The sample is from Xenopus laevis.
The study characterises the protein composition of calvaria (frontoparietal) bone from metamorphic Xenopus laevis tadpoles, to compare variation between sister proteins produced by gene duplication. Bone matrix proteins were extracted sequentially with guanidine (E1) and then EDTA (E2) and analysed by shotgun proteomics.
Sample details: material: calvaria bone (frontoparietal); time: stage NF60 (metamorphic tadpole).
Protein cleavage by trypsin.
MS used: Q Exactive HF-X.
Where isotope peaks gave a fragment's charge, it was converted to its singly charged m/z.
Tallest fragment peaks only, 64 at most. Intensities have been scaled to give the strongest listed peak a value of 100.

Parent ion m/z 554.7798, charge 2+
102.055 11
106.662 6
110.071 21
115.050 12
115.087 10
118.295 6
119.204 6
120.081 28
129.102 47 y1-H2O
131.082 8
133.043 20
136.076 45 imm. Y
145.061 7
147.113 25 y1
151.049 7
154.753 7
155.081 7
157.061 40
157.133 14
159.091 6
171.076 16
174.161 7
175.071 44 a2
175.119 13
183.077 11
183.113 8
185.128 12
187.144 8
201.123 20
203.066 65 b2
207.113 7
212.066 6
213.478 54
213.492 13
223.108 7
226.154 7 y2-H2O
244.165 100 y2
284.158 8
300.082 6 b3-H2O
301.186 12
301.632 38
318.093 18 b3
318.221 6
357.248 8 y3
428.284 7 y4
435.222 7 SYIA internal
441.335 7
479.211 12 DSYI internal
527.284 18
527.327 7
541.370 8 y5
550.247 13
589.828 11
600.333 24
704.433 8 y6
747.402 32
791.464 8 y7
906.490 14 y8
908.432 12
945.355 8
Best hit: SDDSYIALPK (prob. 0.99)
Elemental formula: C49H77N11O18
Explained intensity: 42%
Backbone bonds with an ion: 8 of 9